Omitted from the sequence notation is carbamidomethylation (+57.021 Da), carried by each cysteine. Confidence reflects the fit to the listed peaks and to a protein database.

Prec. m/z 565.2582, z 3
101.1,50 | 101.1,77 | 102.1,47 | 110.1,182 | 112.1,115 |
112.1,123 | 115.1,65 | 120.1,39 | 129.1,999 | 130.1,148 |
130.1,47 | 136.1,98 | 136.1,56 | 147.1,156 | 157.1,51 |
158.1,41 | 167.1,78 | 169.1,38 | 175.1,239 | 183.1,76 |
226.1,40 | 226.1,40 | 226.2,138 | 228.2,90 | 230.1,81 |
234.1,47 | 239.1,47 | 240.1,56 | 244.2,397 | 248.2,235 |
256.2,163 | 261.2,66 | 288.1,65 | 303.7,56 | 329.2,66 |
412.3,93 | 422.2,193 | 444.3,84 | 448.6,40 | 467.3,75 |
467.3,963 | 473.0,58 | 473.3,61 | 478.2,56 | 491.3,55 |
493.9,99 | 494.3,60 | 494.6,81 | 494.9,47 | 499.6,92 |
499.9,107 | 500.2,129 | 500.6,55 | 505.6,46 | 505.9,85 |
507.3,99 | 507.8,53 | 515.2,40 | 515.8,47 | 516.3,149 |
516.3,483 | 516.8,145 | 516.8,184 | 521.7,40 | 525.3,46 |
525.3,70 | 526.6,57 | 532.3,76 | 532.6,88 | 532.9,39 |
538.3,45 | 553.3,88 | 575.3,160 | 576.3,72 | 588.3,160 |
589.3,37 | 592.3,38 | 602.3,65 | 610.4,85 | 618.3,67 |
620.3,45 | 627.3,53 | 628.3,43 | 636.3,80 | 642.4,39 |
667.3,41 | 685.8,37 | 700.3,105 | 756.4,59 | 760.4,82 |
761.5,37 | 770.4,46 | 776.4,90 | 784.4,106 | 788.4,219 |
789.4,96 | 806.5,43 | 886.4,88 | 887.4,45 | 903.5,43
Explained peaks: no assignments
Best hit: unidentified

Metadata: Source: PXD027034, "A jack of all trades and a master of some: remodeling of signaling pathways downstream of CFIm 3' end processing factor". The sample was sourced from Homo sapiens. Mass spectrometer used: Q Exactive HF. The fragment scans are low resolution (about ±0.5 m/z).